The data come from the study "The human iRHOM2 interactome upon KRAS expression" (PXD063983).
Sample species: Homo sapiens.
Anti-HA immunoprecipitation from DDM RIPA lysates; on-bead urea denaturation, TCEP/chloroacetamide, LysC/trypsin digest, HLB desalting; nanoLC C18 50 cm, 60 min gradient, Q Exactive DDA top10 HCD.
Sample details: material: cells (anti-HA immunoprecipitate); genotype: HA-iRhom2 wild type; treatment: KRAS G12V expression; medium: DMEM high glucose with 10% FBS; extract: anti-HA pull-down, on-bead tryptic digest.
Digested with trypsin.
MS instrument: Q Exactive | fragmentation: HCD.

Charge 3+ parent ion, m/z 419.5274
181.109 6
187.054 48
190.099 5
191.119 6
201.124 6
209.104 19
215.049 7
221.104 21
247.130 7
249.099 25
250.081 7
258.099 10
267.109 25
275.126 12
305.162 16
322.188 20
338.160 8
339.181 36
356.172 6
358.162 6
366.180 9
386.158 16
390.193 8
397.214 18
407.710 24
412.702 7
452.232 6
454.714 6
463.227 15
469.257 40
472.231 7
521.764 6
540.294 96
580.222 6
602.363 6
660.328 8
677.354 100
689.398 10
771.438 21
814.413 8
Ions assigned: 322.19 -> y2 | 469.26 -> y3 | 540.29 -> y4 | 677.35 -> y5 | 339.18 -> y5(2+) | 814.41 -> y6 | 407.71 -> y6(2+) | 472.23 -> y7(2+) | 521.76 -> y8(2+) | 215.05 -> b2 | 580.22 -> b5 | 305.16 -> y2-NH3 | 452.23 -> y3-NH3 | 660.33 -> y5-NH3 | 463.23 -> y7-H2O(2+) | 187.05 -> a2 | 181.11 -> int(HA-CO) | 209.10 -> int(HA) | 247.13 -> int(HH-CO) | 249.10 -> int(EH-H2O) | 267.11 -> int(EH) | 275.13 -> int(HH) | 356.17 -> int(HAF) | 366.18 -> int(VEH)
Proposed peptide: C[+39.9949]AVEHHAFFR
Certainty: favoured
Next best: none